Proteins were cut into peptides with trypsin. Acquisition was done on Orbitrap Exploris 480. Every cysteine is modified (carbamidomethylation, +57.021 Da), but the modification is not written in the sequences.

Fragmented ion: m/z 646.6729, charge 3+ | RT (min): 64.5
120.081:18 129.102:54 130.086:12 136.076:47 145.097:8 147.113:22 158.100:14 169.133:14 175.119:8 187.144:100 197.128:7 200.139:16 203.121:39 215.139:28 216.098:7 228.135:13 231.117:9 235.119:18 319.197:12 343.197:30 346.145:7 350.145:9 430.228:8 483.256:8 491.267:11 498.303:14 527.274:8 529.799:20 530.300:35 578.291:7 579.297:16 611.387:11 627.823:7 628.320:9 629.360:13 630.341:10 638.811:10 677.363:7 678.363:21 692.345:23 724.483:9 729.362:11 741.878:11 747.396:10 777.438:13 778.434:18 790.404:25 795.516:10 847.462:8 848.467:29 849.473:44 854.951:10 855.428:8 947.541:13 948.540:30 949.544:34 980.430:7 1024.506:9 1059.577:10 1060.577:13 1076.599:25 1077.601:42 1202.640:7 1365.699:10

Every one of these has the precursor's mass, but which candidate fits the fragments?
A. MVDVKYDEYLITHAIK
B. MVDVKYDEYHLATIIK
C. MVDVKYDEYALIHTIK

Option C, MVDVKYDEYALIHTIK. The matched b and y ions number 8 for A, 9 for B and 11 for C.

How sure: 99%
Annotated peaks: {"y1": 147.113, "y4": 498.303, "y5": 611.387, "y6": 724.483, "y7": 795.516, "y10": 1202.640, "y11": 1365.699, "y12(2+)": 747.396, "b2": 231.117, "b3": 346.145, "b8": 980.430, "y1-H2O": 129.102, "y1-NH3": 130.086, "a2": 203.121, "immonium Y": 136.076}